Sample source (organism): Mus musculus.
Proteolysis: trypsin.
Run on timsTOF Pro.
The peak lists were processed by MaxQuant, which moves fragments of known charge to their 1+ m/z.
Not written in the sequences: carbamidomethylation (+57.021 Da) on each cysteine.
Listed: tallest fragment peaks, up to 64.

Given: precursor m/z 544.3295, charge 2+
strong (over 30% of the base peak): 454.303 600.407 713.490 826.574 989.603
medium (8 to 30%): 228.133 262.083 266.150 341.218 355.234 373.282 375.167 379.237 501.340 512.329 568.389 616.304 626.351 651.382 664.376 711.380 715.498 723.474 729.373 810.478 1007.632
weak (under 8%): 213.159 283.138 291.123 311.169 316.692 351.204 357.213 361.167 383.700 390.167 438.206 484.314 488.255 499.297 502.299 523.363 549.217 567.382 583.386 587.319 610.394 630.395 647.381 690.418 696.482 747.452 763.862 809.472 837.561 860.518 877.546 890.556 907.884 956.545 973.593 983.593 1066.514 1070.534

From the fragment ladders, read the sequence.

The precursor sits at m/z 544.3295 with charge 2+, so the neutral mass is 1086.644 Da.

y series, reading in from the C-terminus, initial value water plus a proton (19.018):
y? 373.282: +354.264 = an unresolved gap
y? 501.340: +128.058 = Q
y? 600.407: +99.067 = V
y? 713.490: +113.083 = L/I
y? 826.574: +113.084 = L/I
y? 973.593: +147.019 = M(+15.99)
From the last y ion to the whole peptide (MH+): 114.06 = N

With a proton (1.007) as the starting point, the b ladder from the N-terminus reads:
b2 262.083: +261.076 = a gap (could be C(+57.02) + T, or M(+15.99) + N, in either order)
b3 375.167: +113.084 = L/I
b4 488.255: +113.088 = L/I
b5 587.319: +99.064 = V

So far the sequence reads NM[Oxidation]LLVQ(354.264 Da), with masses in place of the unread parts. L is written for L/I.

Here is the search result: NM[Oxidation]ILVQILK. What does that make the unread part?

354.264 = ILK (calculated 354.263)
Whole peptide: calculated 1086.647 Da, measured 1086.644.

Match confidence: 99%
Ion assignments: 373.282 is y3 +ILK; 501.340 is y4 +Q; 600.407 is y5 +V; 713.490 is y6 +L; 826.574 is y7 +I; 973.593 is y8 +M[Oxidation]; 262.083 is b2 +NM[Oxidation]; 375.167 is b3 +I; 488.255 is b4 +L; 587.319 is b5 +V; 484.314 is y4-NH3; 583.386 is y5-NH3; 311.169 is b3-CH4SO; 651.382 is b6-CH4SO; 877.546 is b8-CH4SO; 512.329 is p-CH4SO^2; 213.159 is internal LV; 228.133 is internal VQ; 341.218 is internal LVQ; 355.234 is internal QIL; 454.303 is internal ILVQ